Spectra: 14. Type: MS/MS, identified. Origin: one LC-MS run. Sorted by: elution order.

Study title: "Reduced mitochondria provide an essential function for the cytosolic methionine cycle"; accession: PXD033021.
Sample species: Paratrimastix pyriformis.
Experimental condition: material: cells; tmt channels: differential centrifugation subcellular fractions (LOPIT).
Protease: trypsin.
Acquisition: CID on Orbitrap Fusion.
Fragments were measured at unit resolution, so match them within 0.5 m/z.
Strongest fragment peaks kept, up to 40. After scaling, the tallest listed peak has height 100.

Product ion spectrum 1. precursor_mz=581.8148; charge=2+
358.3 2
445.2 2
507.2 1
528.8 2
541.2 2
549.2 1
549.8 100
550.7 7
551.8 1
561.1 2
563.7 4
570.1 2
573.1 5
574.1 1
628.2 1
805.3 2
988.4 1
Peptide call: [TMT6plex]-QQAANM[Oxidation]VR
Estimated confidence: 0.90
Theoretical neutral mass: 1161.6127 Da
Order taken from the database: Q1-V7
Peak assignments:
988.4 → b(7)+

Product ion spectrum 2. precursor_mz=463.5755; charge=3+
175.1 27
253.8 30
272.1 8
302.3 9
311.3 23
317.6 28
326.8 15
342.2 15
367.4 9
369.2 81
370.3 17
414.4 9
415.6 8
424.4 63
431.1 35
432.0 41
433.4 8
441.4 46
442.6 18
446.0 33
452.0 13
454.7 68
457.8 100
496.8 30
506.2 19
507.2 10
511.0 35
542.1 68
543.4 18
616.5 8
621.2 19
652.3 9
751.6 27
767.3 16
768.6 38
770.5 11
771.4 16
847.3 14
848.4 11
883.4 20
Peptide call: [TMT6plex]-SPQPEDHPPR
Estimated confidence: 0.99
Theoretical neutral mass: 1387.7047 Da
Order taken from the database: S1-Q3, P4-E5
Peak assignments:
175.1 → y(1)+
253.8 → y(4)++
272.1 → y(2)+
302.3 → y(5)-H2O++
311.3 → y(5)++
369.2 → y(3)+
370.3 → y(3)+ M+1
424.4 → y(7)++
433.4 → b(6)-H2O++
457.8 → p-H2O+++
506.2 → y(4)+
511.0 → b(7)++
542.1 → b(3)+
621.2 → y(5)+
768.6 → b(5)+
847.3 → y(7)+
883.4 → b(6)+

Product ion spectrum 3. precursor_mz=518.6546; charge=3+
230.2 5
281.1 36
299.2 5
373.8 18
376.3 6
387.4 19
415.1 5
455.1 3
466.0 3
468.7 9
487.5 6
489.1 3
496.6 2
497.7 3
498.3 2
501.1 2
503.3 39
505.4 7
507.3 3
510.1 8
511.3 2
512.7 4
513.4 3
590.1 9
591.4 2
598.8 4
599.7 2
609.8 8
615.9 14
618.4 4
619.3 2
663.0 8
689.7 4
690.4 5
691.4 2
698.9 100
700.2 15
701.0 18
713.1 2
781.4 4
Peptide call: [TMT6plex]-GK[TMT6plex]EYIEK[TMT6plex]
Estimated confidence: 0.90
Theoretical neutral mass: 1552.9433 Da
Order taken from the database: G1-E3
Peak assignments:
376.3 → y(1)+
387.4 → b(3)++
468.7 → b(4)++
505.4 → y(2)+
590.1 → b(6)++
618.4 → y(3)+
781.4 → y(4)+

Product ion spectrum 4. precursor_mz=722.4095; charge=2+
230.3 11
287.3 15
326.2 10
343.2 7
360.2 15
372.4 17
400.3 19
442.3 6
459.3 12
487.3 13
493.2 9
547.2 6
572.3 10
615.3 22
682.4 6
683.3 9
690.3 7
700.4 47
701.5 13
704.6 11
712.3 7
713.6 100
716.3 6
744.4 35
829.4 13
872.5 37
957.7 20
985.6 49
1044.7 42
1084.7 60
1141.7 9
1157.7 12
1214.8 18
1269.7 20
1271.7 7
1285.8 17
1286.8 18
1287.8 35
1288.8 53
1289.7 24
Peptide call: [TMT6plex]-GLSQEQLVGQR
Estimated confidence: 0.99
Theoretical neutral mass: 1442.8044 Da
Order taken from the database: none
Peak assignments:
287.3 → b(1)+
343.2 → y(3)-NH3+
360.2 → y(3)+
372.4 → a(2)+
400.3 → b(2)+
442.3 → y(4)-NH3+
459.3 → y(4)+
487.3 → b(3)+
572.3 → y(5)+
615.3 → b(4)+
682.4 → y(6)-H2O+
700.4 → y(6)+
701.5 → y(6)+ M+1
713.6 → p-H2O++
716.3 → a(5)+
744.4 → b(5)+
829.4 → y(7)+
872.5 → b(6)+
985.6 → b(7)+
1044.7 → y(9)+
1084.7 → b(8)+
1141.7 → b(9)+
1157.7 → y(10)+
1269.7 → b(10)+

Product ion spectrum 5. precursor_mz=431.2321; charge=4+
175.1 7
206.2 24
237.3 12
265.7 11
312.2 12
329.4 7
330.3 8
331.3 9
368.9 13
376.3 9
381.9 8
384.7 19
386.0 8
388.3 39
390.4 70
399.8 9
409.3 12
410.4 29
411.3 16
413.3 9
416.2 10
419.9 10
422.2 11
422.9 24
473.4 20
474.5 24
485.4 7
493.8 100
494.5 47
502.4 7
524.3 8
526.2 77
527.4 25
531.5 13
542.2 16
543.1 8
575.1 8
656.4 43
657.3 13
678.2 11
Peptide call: [TMT6plex]-FFHNPNPIDVHR
Estimated confidence: 0.99
Theoretical neutral mass: 1720.9001 Da
Order taken from the database: F1-F2, P5-N6
Peak assignments:
175.1 → y(1)+
206.2 → y(3)++
312.2 → y(2)+
331.3 → b(3)++
368.9 → y(6)++
388.3 → b(4)++
474.5 → y(8)++
493.8 → b(6)++
524.3 → b(2)+
526.2 → y(4)+
527.4 → y(4)+ M+1
531.5 → y(9)++
542.2 → b(7)++
656.4 → b(9)++

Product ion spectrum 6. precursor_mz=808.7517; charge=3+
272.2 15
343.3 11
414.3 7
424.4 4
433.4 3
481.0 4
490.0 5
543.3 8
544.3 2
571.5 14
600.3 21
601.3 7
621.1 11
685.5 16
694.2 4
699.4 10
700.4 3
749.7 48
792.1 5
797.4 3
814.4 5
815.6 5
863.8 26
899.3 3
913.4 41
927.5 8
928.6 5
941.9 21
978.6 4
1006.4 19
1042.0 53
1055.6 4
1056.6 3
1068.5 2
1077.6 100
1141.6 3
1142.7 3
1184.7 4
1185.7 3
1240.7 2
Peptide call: [TMT6plex]-HPNADTLYVEQIDVGEAAPR
Estimated confidence: 0.99
Theoretical neutral mass: 2423.2284 Da
Order taken from the database: H1-T6, P19-R20
Peak assignments:
272.2 → y(2)+
343.3 → y(3)+
414.3 → y(4)+
433.4 → b(6)++
543.3 → y(5)+
544.3 → y(5)+ M+1
571.5 → b(8)++
600.3 → y(6)+
601.3 → y(6)+ M+1
621.1 → b(9)++
685.5 → b(10)++
699.4 → y(7)+
700.4 → y(7)+ M+1
749.7 → b(11)++
814.4 → y(8)+
863.8 → b(13)++
913.4 → b(14)++
927.5 → y(9)+
928.6 → y(9)+ M+1
941.9 → b(15)++
978.6 → b(7)+
1006.4 → b(16)++
1042.0 → b(17)++
1055.6 → y(10)+
1056.6 → y(10)+ M+1
1141.6 → b(8)+
1142.7 → b(8)+ M+1
1184.7 → y(11)+
1185.7 → y(11)+ M+1
1240.7 → b(9)+

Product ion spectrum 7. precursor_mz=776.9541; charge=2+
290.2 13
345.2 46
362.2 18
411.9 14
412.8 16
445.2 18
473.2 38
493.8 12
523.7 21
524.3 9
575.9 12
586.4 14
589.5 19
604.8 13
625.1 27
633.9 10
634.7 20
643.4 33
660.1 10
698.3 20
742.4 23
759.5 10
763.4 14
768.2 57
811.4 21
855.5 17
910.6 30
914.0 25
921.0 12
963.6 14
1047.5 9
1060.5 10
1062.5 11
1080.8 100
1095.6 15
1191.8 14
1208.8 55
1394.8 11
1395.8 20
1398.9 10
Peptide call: [TMT6plex]-DQPQLVGQLLGR
Estimated confidence: 0.99
Theoretical neutral mass: 1551.8936 Da
Order taken from the database: P3-Q4, L9-R12
Peak assignments:
345.2 → y(3)+ or b(1)+
445.2 → a(2)+
473.2 → b(2)+
586.4 → y(5)+
604.8 → y(11)++
643.4 → y(6)+
698.3 → b(4)+
742.4 → y(7)+
768.2 → p-H2O++
811.4 → b(5)+
855.5 → y(8)+
910.6 → b(6)+
1080.8 → y(10)+
1095.6 → b(8)+
1191.8 → y(11)-NH3+ or b(9)-NH3+
1208.8 → y(11)+

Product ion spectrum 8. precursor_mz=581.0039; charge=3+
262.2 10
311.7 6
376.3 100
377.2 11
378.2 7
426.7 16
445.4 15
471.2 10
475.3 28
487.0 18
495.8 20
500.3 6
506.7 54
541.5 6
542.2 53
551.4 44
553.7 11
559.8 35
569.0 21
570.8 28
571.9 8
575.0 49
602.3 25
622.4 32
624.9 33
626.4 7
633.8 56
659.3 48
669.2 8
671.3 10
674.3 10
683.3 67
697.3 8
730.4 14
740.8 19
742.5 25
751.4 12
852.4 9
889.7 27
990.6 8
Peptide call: [TMT6plex]-IASVAAFTEM[Oxidation]VK[TMT6plex]
Estimated confidence: 0.99
Theoretical neutral mass: 1739.9897 Da
Order taken from the database: I1-A6
Peak assignments:
311.7 → y(3)++
376.3 → y(1)+
377.2 → y(1)+ M+1
426.7 → y(5)++
445.4 → b(7)++
475.3 → y(2)+
487.0 → b(8)-H2O++
495.8 → b(8)++
500.3 → y(6)++
551.4 → b(9)-H2O++
575.0 → p-H2O+++
622.4 → y(3)+
624.9 → b(10)-H2O++
633.8 → b(10)++
683.3 → b(11)++
742.5 → b(6)+
751.4 → y(4)+
852.4 → y(5)+
990.6 → b(8)+

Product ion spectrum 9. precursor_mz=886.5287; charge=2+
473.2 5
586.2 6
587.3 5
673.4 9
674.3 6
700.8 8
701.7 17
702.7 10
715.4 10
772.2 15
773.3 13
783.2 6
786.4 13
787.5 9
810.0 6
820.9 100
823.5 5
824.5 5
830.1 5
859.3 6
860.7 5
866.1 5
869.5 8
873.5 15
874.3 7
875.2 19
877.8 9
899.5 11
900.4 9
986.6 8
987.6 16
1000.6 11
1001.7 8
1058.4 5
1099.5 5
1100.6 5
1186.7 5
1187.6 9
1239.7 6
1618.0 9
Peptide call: [TMT6plex]-GWLSIITGPGGAGK[TMT6plex]
Estimated confidence: 0.99
Theoretical neutral mass: 1771.0398 Da
Order taken from the database: G1-W2, P9-K14
Peak assignments:
473.2 → b(2)+
586.2 → b(3)+
673.4 → b(4)+
715.4 → y(6)+
772.2 → y(7)+
786.4 → b(5)+
873.5 → y(8)+
874.3 → y(8)+ M+1
877.8 → p-H2O++
899.5 → b(6)+
986.6 → y(9)+
1000.6 → b(7)+
1001.7 → b(7)+ M+1
1099.5 → y(10)+
1186.7 → y(11)+

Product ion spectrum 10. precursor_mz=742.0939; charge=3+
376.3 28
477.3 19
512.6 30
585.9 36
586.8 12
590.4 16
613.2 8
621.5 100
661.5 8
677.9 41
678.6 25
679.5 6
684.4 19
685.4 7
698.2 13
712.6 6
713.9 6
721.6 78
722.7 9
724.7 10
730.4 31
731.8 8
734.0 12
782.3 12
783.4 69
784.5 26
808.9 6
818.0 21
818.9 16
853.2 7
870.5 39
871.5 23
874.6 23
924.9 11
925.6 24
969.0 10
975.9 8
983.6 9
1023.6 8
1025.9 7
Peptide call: [TMT6plex]-AQALAPELFALSPAQQAIR
Estimated confidence: 0.90
Theoretical neutral mass: 2223.2578 Da
Order taken from the database: A1-L4, P6-L8, P13-A17
Peak assignments:
585.9 → b(9)++
613.2 → b(4)+
621.5 → b(10)++
677.9 → b(11)++
684.4 → b(5)+
685.4 → b(5)+ M+1
712.6 → b(12)-H2O++
721.6 → b(12)++
783.4 → y(7)+
784.5 → y(7)+ M+1
870.5 → y(8)+
871.5 → y(8)+ M+1
969.0 → b(17)++
983.6 → y(9)+
1023.6 → b(8)+
1025.9 → b(18)++

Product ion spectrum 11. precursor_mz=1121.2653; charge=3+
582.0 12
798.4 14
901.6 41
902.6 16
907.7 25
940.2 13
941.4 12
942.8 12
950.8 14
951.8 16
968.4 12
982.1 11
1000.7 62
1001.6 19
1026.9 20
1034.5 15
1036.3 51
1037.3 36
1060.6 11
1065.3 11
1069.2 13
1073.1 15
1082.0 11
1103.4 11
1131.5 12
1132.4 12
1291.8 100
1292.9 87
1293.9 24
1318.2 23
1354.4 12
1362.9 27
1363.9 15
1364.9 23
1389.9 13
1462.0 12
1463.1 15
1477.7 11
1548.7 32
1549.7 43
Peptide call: [TMT6plex]-ADAEGGGSSVAWC[Carbamidomethyl]APGVVVAPTPVVAAAPTVLR
Estimated confidence: 0.90
Theoretical neutral mass: 3360.7703 Da
Order taken from the database: A1-V10, W12-C13, P15-V17, P21-V25, A27-R33
Peak assignments:
798.4 → y(8)+
901.6 → b(17)++
907.7 → y(19)++
950.8 → b(18)++
1000.7 → b(19)++
1036.3 → b(20)++
1060.6 → b(10)+
1131.5 → b(11)+
1291.8 → y(13)+
1292.9 → y(13)+ M+1
1318.2 → b(26)++
1362.9 → y(14)+
1363.9 → y(14)+ M+1
1364.9 → y(29)-H2O++
1462.0 → y(15)+
1477.7 → b(13)+
1548.7 → b(14)+

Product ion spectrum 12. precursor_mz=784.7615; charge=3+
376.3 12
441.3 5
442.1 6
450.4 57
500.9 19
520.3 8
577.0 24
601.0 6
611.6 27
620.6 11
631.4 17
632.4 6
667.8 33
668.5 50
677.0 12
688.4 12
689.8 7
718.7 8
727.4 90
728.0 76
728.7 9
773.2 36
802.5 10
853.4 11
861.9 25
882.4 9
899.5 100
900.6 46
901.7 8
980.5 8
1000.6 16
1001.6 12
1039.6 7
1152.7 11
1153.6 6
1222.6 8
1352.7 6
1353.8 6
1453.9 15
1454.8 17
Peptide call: [TMT6plex]-TDLYMWLSLTPNGPSAK[TMT6plex]
Estimated confidence: 0.99
Theoretical neutral mass: 2351.2601 Da
Order taken from the database: T1-M5, P14-A16
Peak assignments:
376.3 → y(1)+
441.3 → y(7)-H2O++
450.4 → y(7)++
500.9 → y(8)++
520.3 → b(6)++
577.0 → b(7)++
601.0 → y(10)++
611.6 → b(8)-H2O++
620.6 → b(8)++
631.4 → y(4)+
632.4 → y(4)+ M+1
667.8 → b(9)-H2O++
677.0 → b(9)++
688.4 → y(5)+
718.7 → b(10)-H2O++
727.4 → b(10)++
802.5 → y(6)+
853.4 → b(5)+
861.9 → b(13)++
899.5 → y(7)+
900.6 → y(7)+ M+1
1000.6 → y(8)+
1001.6 → y(8)+ M+1
1039.6 → b(6)+
1152.7 → b(7)+
1153.6 → b(7)+ M+1
1352.7 → b(9)+
1353.8 → b(9)+ M+1
1453.9 → b(10)+
1454.8 → b(10)+ M+1

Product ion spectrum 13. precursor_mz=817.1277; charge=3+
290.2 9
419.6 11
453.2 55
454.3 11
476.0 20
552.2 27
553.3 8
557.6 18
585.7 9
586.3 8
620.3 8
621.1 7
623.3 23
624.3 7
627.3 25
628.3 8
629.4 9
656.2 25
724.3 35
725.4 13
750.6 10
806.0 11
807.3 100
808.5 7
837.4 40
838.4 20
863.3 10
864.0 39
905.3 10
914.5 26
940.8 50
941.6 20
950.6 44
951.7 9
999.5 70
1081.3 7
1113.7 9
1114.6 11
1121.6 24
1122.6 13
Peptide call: [TMT6plex]-GVLQPILYGSAGNLITAVYDR
Estimated confidence: 0.99
Theoretical neutral mass: 2448.3579 Da
Order taken from the database: G1-Q4, P5-Y8, G9-S10, G12-L14, D20-R21
Peak assignments:
290.2 → y(2)+
453.2 → y(3)+
454.3 → y(3)+ M+1
476.0 → y(8)++ or b(7)++
552.2 → y(4)+
553.3 → y(4)+ M+1
620.3 → b(10)-H2O++
623.3 → y(5)+
624.3 → y(5)+ M+1
627.3 → b(4)+
628.3 → b(4)+ M+1
629.4 → b(10)++
724.3 → y(6)+
725.4 → y(6)+ M+1
750.6 → y(14)++ or b(13)++
807.3 → b(14)++ or y(15)++
837.4 → y(7)+
838.4 → y(7)+ M+1
863.3 → y(16)++ or b(15)++
914.5 → b(16)++
940.8 → b(17)-H2O++
950.6 → b(7)+ or y(8)+
999.5 → b(18)++
1113.7 → b(8)+
1121.6 → y(10)+
1122.6 → y(10)+ M+1

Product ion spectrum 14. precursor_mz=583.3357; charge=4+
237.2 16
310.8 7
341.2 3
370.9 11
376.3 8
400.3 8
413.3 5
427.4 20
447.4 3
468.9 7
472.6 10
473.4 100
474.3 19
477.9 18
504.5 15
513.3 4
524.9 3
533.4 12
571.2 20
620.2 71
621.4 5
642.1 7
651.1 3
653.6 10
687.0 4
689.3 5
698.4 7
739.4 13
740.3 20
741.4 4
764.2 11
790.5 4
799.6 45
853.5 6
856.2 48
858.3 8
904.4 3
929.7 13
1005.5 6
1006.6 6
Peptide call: [TMT6plex]-GLPQDITAQEIMALFPK[TMT6plex]
Estimated confidence: 0.99
Theoretical neutral mass: 2329.3121 Da
Order taken from the database: G1-L2, P3-D5, Q9-E10
Peak assignments:
237.2 → y(2)++
310.8 → y(3)++
370.9 → b(5)++
376.3 → y(1)+
400.3 → b(2)+
427.4 → b(6)++
473.4 → y(2)+
474.3 → y(2)+ M+1
477.9 → b(7)++
504.5 → b(8)-H2O++
513.3 → b(8)++
524.9 → y(7)++
642.1 → b(10)++
653.6 → y(9)++
698.4 → b(11)++
739.4 → y(11)++
740.3 → b(5)+
741.4 → b(5)+ M+1
764.2 → b(12)++
790.5 → b(13)-H2O++
799.6 → b(13)++
856.2 → b(14)++
929.7 → b(15)++